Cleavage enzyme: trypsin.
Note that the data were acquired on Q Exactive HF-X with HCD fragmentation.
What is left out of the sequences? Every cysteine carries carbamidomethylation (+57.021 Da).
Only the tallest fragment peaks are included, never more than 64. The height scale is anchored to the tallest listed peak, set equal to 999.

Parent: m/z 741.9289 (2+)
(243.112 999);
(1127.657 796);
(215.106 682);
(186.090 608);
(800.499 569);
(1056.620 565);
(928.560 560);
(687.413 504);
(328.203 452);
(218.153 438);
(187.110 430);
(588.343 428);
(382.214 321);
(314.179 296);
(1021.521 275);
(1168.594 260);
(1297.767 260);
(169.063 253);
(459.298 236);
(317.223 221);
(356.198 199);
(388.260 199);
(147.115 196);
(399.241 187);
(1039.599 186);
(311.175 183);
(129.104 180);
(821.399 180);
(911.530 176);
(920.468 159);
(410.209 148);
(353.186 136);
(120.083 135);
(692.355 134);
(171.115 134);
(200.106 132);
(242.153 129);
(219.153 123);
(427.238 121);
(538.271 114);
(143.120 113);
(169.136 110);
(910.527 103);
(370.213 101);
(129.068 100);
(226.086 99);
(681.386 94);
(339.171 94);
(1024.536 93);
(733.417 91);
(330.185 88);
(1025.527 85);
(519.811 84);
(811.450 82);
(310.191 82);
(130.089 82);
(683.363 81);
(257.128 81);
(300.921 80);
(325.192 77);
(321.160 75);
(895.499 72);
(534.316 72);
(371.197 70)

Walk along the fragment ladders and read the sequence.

For precursor m/z 741.9289 and charge 2+: neutral mass 1481.843 Da.

y ladder, read from the C-terminal end, beginning with water plus a proton (19.018):
y1 147.115: +128.097 = K
y2 218.153: +71.038 = A
y3 317.223: +99.070 = V
y4 388.260: +71.037 = A
y5 459.298: +71.038 = A
y6 588.343: +129.045 = E
y7 687.413: +99.070 = V
y8 800.499: +113.086 = L/I
y9 928.560: +128.061 = Q
y10 1056.620: +128.060 = Q
y11 1127.657: +71.037 = A
y13 1297.767: +170.110 = possibly A + V, or G + L/I (order not shown)
Step from the final y ion to the whole peptide (MH+): 185.08 = possibly A + N, or G + Q (order not shown)

From a start of one proton (1.007), the b ions read from the N-terminal end:
b2 186.090: +185.083 = possibly A + N, or G + Q (order not shown)
b3 243.112: +57.022 = G
b4 356.198: +113.086 = L/I
b5 427.238: +71.040 = A
b7 683.363: +256.125 = tentatively Q + Q

Sequence with mass gaps: [185.083 Da]GLAQQLVEAAVAK. Read L as L or I.

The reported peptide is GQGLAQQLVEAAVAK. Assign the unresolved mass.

GQ weighs 185.080, for the gap of 185.083.
The peptide's calculated mass is 1481.820 Da.

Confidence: near certain, 99%
Peaks accounted for: 147.115 (y1), 218.153 (y2), 317.223 (y3), 388.260 (y4), 459.298 (y5), 588.343 (y6), 687.413 (y7), 800.499 (y8), 928.560 (y9), 1056.620 (y10), 1127.657 (y11), 1297.767 (y13), 186.090 (b2), 243.112 (b3), 356.198 (b4), 427.238 (b5), 683.363 (b7), 129.104 (y1-H2O), 130.089 (y1-NH3), 911.530 (y9-NH3), 1039.599 (y10-NH3), 519.811 (y10-H2O++), 169.063 (b2-NH3), 226.086 (b3-NH3), 339.171 (b4-NH3), 410.209 (b5-NH3), 538.271 (b6-NH3), 328.203 (a4), 399.241 (a5), 733.417 (p-NH3++), 143.120 (int. GL-CO), 171.115 (int. GL), 200.106 (int. AQ), 242.153 (int. QL), 257.128 (int. QQ), 370.213 (int. QQL), 371.197 (int. VEAA)
Apparently also in the isolation window: DVVFTVESTLDEK [z=2] - 215.106 (b2), 692.355 (y6), 821.399 (y7), 920.468 (y8), 1021.521 (y9), 1168.594 (y10)